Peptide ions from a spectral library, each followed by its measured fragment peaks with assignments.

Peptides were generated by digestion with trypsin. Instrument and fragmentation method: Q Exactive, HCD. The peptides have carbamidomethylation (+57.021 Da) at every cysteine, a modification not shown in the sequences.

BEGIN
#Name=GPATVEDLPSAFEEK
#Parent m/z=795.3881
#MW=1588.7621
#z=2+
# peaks
[110.071, 49];[115.021, 8];[120.081, 56] [imm(F)];[127.087, 56] [a2];[129.102, 47] [y1-18];[130.086, 16] [y1-17]
[141.102, 16] [int(PA-28)];[147.113, 35] [y1];[155.082, 78] [b2];[160.043, 8];[169.097, 17] [int(PA)];[169.133, 16]
[173.129, 31] [int(TV-28)];[175.119, 37];[176.019, 7];[178.053, 80];[179.037, 23];[183.113, 14] [int(TV-18)]
[185.092, 7] [int(PS)];[201.124, 67] [int(TV)];[207.113, 12];[208.109, 15] [b3-18];[210.025, 52];[211.009, 8]
[215.139, 8];[226.119, 49] [b3];[229.118, 16] [int(VE)];[235.968, 33];[238.118, 13] [int(PSA-18)];[240.134, 7]
[252.134, 32];[256.128, 15] [int(PSA)];[258.145, 16] [y2-18];[276.156, 17] [y2];[277.119, 6] [int(FE)];[282.145, 8]
[286.141, 16];[309.156, 58] [b4-18];[327.167, 22] [b4];[344.146, 7] [int(VED)];[380.231, 18];[387.189, 15] [y3-18]
[387.870, 16];[398.241, 9];[405.199, 7] [y3];[408.224, 24] [b5-18];[444.892, 19];[532.244, 14] [int(PSAFE)]
[552.269, 29] [y4];[577.291, 9];[623.308, 19] [y5];[678.344, 22];[760.357, 8];[777.379, 16]
[786.401, 8];[789.388, 7] [y7-18];[807.385, 100] [y7];[833.429, 14];[878.867, 7];[920.473, 34] [y8]
[1035.503, 18] [y9];[1164.547, 33] [y10];[1263.618, 8] [y11];[1364.651, 8] [y12]
END
Confidence: 99%

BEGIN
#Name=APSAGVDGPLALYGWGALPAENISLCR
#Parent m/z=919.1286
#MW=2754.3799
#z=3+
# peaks
[216.112, 3] [int(GW-28)];[221.091, 1] [int(YG)];[244.107, 6] [int(GW)];[263.139, 4];[298.139, 3] [int(PAE)];[301.128, 8] [int(GWG)]
[315.141, 4] [int(WGA)];[334.176, 6] [int(LYG)];[335.146, 3] [y2];[352.185, 9];[372.164, 1] [int(GWGA)];[376.677, 2]
[412.179, 4] [int(PAEN)];[412.225, 1];[433.220, 1];[448.233, 1] [y3];[454.227, 1];[459.210, 1]
[464.191, 4] [int(YGWG)];[468.741, 9];[483.256, 3] [b6];[521.755, 1] [y9-17(2+)];[525.275, 6];[525.785, 4]
[527.246, 3] [int(PSAGVD)];[530.262, 16] [y9(2+)];[535.264, 9] [y4];[598.279, 3] [b7];[606.812, 1];[607.316, 3]
[610.322, 1];[635.323, 2];[648.343, 3] [y5];[655.301, 4] [b8];[728.352, 1];[756.875, 3]
[757.375, 4];[762.387, 8] [y6];[837.455, 3];[847.421, 1] [b10-18];[865.436, 9] [b10];[891.430, 8] [y7]
[936.471, 13] [b11];[962.469, 6] [y8];[978.532, 1];[1031.530, 4] [b12-18];[1042.503, 5] [y9-17];[1049.557, 17] [b12]
[1051.554, 3];[1059.517, 100] [y9];[1060.753, 2];[1172.596, 10] [y10];[1212.612, 5] [b13];[1243.634, 6] [y11]
[1251.631, 3] [b14-18];[1269.644, 12] [b14];[1300.659, 13] [y12];[1383.672, 4];[1486.710, 1];[1543.754, 4] [y14]
[1567.837, 2];[1583.796, 3] [b17];[2509.715, 1];[2689.753, 1]
END
Confidence: 90%
Lower-ranked matches: PASAGVDGPLALYGWGALPAENISLCR [10%]